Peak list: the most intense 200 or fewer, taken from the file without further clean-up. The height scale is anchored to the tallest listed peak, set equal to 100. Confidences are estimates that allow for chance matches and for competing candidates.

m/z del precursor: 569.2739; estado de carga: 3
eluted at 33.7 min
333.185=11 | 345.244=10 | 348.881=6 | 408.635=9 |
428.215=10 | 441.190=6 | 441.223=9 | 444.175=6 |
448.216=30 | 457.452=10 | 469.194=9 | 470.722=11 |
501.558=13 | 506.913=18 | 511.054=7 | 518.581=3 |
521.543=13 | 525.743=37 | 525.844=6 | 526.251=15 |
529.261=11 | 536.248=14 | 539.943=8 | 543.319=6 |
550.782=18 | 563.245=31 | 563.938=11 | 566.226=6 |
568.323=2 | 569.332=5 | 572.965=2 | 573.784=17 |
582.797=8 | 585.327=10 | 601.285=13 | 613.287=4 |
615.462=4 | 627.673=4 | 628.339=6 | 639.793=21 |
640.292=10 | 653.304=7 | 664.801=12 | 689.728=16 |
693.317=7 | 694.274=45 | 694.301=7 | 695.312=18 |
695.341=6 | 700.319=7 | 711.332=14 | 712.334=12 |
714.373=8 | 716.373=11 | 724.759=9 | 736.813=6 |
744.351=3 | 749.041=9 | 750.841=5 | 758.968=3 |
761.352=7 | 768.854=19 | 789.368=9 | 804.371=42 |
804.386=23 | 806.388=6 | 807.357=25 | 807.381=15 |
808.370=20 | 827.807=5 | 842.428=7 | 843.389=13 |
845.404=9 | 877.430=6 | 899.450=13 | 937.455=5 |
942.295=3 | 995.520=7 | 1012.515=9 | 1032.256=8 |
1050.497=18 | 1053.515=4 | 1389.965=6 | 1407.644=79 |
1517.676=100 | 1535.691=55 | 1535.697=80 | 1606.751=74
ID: VAQEDLDKLMDDASR
Chance of being right: 0.99
Other candidates: n/a
Modifications: none | Monoisotopic mass: 1704.7989 Da | Backbone bonds with an ion: 10 of 14 | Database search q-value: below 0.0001 | Observed mass: 1704.800 Da | Residues whose order the peaks leave open: D5-L6, D7-K8, A13-R15
Assigned peaks: 333.185: y3; 428.215: b4; 441.223: b8-H2O++; 444.175: internal AQED; 448.216: y4; 525.743: y9++; 536.248: y14+++; 563.245: y5; 573.784: y10-NH3++; 639.793: y11++; 640.292: y11++ isotope; 694.274: y6; 695.312: y12-H2O++; 789.368: y7-H2O; 807.357: y7; 899.450: b8; 995.520: b9-NH3; 1012.515: b9; 1050.497: y9; 1407.644: y12; 1517.676: y13-H2O; 1535.697: y13; 1606.751: y14

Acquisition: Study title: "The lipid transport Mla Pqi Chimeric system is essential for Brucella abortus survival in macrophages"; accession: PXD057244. The sample derives from Brucella abortus. The sample: material: cell lysate; extract: Strep-tag affinity pull-down of MpcA (MagStrep XT beads). The proteins underwent trypsin digestion. Data acquired on timsTOF Pro.